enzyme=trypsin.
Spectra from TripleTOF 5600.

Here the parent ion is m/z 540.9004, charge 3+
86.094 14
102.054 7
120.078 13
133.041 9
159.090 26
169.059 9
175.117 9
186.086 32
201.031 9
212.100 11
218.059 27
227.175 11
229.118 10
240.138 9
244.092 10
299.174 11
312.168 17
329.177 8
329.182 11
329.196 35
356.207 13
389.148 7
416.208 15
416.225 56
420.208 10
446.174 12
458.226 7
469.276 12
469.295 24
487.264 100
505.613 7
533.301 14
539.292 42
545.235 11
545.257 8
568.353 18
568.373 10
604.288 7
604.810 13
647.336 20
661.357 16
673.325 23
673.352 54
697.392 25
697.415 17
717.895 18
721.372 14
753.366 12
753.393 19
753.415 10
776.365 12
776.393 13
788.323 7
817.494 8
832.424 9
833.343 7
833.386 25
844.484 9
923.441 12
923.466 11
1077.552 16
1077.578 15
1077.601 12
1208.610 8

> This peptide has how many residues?
Number of residues: 14.

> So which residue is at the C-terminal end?
R, that is, arginine.

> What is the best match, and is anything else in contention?
GC[Carbamidomethyl]IDVNEC[Carbamidomethyl]WASPGR - very high, 99%

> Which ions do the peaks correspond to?
- 86.09: imm. L/I
- 102.05: imm. E
- 159.09: imm. W
- 175.12: y1+
- 218.06: b2+
- 312.17: y3-NH3+
- 329.20: y3+
- 389.15: int(C[Carbamidomethyl]ID)
- 416.23: y4+
- 446.17: b4+
- 487.26: y5+
- 545.24: b5+
- 673.35: y6+
- 788.32: b7+
- 833.39: y7+

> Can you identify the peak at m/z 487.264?
You are looking at y5+ at m/z 487.264, which corresponds to the last 5 residues (ASPGR), charge 1+.

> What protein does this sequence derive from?
Fibulin-2 (FBLN2, P98095), residues 898 to 911.

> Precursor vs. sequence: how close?
The calculated m/z comes out at 540.9013, for an error of -1.7 ppm.

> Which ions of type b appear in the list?
b2, b4, b5 and b7.